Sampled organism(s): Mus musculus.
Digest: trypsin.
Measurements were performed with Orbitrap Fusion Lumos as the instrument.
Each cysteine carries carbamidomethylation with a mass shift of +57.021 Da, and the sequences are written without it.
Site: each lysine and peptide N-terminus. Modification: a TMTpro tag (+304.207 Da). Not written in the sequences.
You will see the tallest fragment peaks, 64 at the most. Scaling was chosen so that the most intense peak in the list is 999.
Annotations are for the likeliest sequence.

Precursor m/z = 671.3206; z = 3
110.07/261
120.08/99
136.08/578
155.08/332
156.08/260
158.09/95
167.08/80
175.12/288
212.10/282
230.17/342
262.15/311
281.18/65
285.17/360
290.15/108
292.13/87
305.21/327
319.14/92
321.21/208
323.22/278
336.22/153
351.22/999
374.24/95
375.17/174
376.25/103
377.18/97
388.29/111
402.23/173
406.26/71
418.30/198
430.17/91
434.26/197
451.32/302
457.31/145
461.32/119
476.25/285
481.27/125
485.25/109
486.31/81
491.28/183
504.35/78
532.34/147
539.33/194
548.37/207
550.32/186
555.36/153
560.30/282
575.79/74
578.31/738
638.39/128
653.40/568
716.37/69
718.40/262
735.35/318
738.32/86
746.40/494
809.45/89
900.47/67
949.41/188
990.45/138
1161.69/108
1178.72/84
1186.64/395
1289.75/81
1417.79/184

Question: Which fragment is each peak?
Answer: y1+ +H (156.08); y2+ +Y (319.14); y5+ +YQQ (738.32); y7+ +PN (949.41); b1+ +E (434.26); b2+ +G (491.28); b3+ +S (578.31); b5+ +PA (746.40); b7+ +PG (900.47); y3-NH3+ (430.17); b3-H2O+ (560.30); a1+ (406.26); a3+ (550.32); a5+ (718.40); internal YPN (375.17); Imm-H (110.07); Imm-Y (136.08); intact tag (305.21)

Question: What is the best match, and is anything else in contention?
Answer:
1. EGSPAPGYPNYQQYH (confidence 0.99)

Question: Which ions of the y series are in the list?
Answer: y1, y2, y5 and y7.

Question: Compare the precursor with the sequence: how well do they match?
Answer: The m/z calculates to 671.3205, so the error is +0.2 ppm.